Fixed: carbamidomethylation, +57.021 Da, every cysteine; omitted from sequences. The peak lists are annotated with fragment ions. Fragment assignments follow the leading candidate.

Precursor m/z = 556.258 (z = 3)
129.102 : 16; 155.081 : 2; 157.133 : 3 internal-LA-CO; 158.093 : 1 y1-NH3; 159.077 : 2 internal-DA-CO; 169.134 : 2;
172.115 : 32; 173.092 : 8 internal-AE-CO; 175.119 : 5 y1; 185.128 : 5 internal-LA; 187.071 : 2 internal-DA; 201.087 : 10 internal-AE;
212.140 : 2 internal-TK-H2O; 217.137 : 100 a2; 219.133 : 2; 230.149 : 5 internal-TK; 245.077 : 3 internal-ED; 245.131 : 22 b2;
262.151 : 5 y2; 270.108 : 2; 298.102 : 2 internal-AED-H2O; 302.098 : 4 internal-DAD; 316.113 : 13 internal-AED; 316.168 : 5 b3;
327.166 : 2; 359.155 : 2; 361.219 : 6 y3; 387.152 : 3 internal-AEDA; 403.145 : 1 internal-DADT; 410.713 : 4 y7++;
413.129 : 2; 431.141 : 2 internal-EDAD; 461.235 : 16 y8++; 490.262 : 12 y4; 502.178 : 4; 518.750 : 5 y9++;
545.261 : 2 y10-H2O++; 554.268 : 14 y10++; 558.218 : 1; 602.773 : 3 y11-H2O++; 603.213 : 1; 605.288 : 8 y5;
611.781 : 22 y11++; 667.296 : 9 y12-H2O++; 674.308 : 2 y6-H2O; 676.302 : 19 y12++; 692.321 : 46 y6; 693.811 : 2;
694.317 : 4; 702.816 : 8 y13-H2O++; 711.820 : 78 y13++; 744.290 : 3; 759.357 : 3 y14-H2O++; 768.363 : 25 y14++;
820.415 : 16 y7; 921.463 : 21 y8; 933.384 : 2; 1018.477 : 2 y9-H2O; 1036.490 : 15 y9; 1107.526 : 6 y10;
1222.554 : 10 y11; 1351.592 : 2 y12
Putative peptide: MLAEDADTKSDEVSR
Conf.: 0.99
Molecular formula: C66H111N19O29S
Theoretical neutral mass: 1665.7516 Da
Explained intensity: 88%
Bond coverage: 14 of 14
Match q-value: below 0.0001
From protein: Tropomyosin-2 (Tm2, P09491)
Protein positions: 153-167
Order not shown by the fragments: none

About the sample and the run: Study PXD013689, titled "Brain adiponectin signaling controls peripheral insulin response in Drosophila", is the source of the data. The specimen is from Drosophila melanogaster. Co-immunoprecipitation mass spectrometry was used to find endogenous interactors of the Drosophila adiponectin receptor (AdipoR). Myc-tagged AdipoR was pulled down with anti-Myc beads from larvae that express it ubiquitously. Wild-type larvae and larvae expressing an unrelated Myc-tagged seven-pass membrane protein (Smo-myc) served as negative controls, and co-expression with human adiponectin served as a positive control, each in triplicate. Sample details: material: whole larvae lysate; extract: anti-Myc immunoprecipitation. Cleaved with trypsin. The experiment used Q Exactive as its mass spectrometer.